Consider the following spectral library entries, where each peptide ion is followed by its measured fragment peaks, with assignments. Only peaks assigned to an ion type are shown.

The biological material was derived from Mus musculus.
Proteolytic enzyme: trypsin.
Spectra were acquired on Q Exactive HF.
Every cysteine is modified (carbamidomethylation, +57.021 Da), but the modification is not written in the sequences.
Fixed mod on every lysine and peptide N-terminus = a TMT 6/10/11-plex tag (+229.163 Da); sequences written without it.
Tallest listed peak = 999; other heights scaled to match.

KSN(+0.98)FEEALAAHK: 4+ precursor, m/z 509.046
120.081 / 155 immonium F
230.170 / 818 tag ion
257.171 / 327 y2²⁺
277.118 / 41 internal FE
376.276 / 966 y1
395.247 / 999 b3²⁺
468.782 / 97 b4²⁺
513.335 / 266 y2
533.303 / 228 b5²⁺
584.371 / 124 y3
597.824 / 586 b6²⁺
633.342 / 422 b7²⁺
655.409 / 106 y4
689.884 / 92 b8²⁺
Conf.: near certain, 98%